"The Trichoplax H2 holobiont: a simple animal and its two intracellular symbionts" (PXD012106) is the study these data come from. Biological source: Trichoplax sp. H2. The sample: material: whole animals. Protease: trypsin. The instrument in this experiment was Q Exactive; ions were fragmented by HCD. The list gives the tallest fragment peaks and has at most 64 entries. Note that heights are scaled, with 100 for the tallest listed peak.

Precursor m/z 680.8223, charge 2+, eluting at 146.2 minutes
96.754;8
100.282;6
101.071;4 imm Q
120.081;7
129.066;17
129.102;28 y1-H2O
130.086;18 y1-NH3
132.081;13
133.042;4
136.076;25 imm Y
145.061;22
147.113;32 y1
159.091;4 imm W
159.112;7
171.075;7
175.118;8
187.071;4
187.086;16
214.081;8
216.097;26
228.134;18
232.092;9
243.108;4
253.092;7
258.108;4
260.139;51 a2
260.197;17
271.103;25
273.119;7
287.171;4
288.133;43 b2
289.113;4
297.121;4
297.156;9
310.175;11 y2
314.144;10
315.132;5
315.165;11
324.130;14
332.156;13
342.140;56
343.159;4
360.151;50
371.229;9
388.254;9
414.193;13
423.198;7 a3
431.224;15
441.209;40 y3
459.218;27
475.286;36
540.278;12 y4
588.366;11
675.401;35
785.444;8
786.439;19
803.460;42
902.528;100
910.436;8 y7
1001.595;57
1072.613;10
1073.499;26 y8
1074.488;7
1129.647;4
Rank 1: TWYQQNVMYK - firm
Error: +1.4 ppm; Share of listed intensity explained: 27%; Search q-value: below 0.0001; Protein: Glycosyl hydrolase family 13 catalytic domain-containing protein (TRIADDRAFT_51166, B3SCR2); Protein positions: 10-19; Order not fixed by the main ion series: T1-W2, Q4-N6
Probable co-eluting peptide: SGSGAVVQSISQLK (2+, m/z 680.87): b2 145.061, b3 232.092, y2 260.197, b4 289.113, b5 360.151, y3 388.254, b6 459.218, y4 475.286, y5 588.366, y6 675.401, y7 803.460, y8 902.528, y9 1001.595, y11 1129.647